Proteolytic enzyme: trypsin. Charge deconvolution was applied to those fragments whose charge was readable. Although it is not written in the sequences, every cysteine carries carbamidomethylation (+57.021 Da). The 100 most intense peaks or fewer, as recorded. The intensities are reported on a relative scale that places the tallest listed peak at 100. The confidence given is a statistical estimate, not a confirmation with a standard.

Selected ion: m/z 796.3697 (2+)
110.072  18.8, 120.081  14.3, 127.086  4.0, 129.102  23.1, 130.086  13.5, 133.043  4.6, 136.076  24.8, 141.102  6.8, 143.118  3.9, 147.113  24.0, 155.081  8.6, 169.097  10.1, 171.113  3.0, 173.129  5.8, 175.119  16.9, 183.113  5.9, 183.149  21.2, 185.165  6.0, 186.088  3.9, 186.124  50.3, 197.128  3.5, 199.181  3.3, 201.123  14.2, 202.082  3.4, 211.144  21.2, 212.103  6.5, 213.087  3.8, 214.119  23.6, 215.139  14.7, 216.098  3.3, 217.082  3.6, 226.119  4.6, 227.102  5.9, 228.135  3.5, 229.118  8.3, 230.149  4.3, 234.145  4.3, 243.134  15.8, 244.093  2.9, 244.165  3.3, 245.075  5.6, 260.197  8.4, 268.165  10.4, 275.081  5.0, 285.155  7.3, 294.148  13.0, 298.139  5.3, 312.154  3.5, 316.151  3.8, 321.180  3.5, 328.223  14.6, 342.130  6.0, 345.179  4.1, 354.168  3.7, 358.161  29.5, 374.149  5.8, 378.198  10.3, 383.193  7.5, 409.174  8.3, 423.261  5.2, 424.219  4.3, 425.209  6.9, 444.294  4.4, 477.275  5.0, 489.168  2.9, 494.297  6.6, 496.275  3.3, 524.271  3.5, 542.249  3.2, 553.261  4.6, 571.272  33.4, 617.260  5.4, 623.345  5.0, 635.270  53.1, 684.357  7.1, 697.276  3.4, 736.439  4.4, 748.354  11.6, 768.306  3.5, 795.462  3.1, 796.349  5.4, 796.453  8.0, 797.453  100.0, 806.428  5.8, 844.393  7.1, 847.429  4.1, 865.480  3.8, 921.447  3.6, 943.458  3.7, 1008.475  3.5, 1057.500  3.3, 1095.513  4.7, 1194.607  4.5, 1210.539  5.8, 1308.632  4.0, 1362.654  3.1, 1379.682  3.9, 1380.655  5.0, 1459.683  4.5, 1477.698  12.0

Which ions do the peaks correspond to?
147.113 y1 +K, 294.148 y2 +M(+15.99), 409.174 y3 +D, 635.270 y5 +PE, 748.354 y6 +L, 847.429 y7 +V, 424.219 y7++, 243.134 b2 +LE, 358.161 b3 +D, 844.393 b7, 129.102 y1-H2O, 130.086 y1-NH3, 230.149 y2-CH4SO, 345.179 y3-CH4SO, 571.272 y5-CH4SO, 617.260 y5-H2O, 684.357 y6-CH4SO, 943.458 y8-CH4SO, 1057.500 y9-CH4SO, 215.139 a2, 342.130 int. PED, 374.149 int. NCV, 489.168 int. PEDM(+15.99), 133.043 imm(C(cam))

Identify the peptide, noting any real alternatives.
{"LEDLNCVLPEDM(+15.99)K": "99%"}

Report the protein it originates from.
Protein DENND6A (LOC118277527, A0A2H1WWP8, Spodoptera frugiperda), residues 542 to 554; it is shared, with other genes numbering 1.

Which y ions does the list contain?
y1, y2, y3, y5, y6 and y7.

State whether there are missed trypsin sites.
Zero missed sites.